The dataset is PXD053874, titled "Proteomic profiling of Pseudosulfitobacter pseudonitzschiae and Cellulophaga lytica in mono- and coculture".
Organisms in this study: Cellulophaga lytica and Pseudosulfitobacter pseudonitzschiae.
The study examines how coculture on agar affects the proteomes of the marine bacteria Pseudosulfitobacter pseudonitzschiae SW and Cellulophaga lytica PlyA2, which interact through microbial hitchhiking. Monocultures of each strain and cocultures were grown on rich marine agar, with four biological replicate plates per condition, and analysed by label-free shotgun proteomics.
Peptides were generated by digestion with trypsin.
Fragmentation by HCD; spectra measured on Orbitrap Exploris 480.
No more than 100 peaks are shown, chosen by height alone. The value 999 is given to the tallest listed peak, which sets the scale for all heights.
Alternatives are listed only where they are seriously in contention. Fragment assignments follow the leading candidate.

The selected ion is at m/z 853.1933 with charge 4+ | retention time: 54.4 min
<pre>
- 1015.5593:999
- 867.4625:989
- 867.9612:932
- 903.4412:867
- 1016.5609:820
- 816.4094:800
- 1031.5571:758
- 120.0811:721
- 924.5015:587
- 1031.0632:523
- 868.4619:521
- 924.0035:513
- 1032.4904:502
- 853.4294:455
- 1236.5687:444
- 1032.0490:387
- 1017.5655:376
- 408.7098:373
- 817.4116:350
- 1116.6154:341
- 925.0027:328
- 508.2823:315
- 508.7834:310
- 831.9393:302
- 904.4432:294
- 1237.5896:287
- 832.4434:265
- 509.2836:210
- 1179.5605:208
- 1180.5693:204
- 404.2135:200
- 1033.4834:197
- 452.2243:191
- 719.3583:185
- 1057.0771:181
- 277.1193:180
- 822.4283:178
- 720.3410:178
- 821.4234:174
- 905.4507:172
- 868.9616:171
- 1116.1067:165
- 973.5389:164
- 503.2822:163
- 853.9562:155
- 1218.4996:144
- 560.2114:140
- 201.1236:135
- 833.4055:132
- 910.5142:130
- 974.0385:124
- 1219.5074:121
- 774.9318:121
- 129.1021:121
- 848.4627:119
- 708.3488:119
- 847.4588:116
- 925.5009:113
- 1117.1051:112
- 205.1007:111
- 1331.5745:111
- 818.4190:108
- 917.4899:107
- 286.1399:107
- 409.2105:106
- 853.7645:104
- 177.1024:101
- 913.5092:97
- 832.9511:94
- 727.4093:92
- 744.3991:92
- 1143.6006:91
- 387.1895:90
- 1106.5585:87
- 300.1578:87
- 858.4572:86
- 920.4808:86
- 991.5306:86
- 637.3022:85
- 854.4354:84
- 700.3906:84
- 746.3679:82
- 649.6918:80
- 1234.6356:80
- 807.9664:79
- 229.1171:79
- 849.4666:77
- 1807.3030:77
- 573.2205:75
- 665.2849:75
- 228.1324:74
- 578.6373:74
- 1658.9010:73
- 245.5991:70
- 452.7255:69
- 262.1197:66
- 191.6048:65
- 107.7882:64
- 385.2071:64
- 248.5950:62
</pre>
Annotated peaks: 867.4625 b(16)++, 867.9612 b(16)++ isotope, 903.4412 y(8)+, 816.4094 y(7)+, 1031.5571 b(19)++ isotope, 120.0811 F immonium, 924.5015 b(17)++ isotope, 1031.0632 b(19)++, 868.4619 b(16)++ 2nd isotope, 924.0035 b(17)++, 1032.4904 y(9)+, 1236.5687 y(11)+, 408.7098 y(7)++, 817.4116 y(7)+ isotope, 1116.6154 b(21)++ isotope, 925.0027 b(17)++ 2nd isotope, 831.9393 b(15)++, 904.4432 y(8)+ isotope, 832.4434 b(15)++ isotope, 1179.5605 y(10)+, 1180.5693 y(10)+ isotope, 404.2135 y(3)+, 452.2243 y(8)++, 719.3583 y(6)+, 277.1193 FE internal, 822.4283 b(7)+ isotope, 821.4234 b(7)+, 905.4507 y(8)+ 2nd isotope, 868.9616 b(16)++ 3rd isotope, 1116.1067 b(21)++, 973.5389 b(18)++, 503.2822 y(4)+, 201.1236 SL internal, 974.0385 b(18)++ isotope, 129.1021 y(1)-H2O+, 708.3488 b(6)+, 925.5009 b(17)++ 3rd isotope, 205.1007 a(2)+, 818.4190 y(7)+ 2nd isotope, 286.1399 GLD internal, 409.2105 y(7)++ isotope, 832.9511 b(15)++ 2nd isotope, 744.3991 b(21)+++, 1143.6006 y(21)-H2O++, 387.1895 y(3)-NH3+, 1106.5585 b(10)+, 300.1578 LDA internal, 858.4572 b(16)-H2O++, 991.5306 b(9)+, 637.3022 b(5)+, 1234.6356 b(11)+, 229.1171 LD internal, 228.1324 VQ internal, 578.6373 b(16)+++, 452.7255 y(8)++ isotope, 385.2071 VDLG internal
Candidate: MTKFEALGLDKSLLDAIVDLGFESPSEVQEK (99%)
Theoretical neutral mass: 3408.7374 Da; Precursor error: +1.9 ppm; Explained intensity: 66%; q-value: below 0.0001; From protein: RNA helicase (Celly_0324, F0RHQ0); Position in protein: 1-31; Neutral mass: 3408.744 Da; Residues the ladder does not order: M1-E5, G8-L9, S12-D15, S26-E27, Q29-K31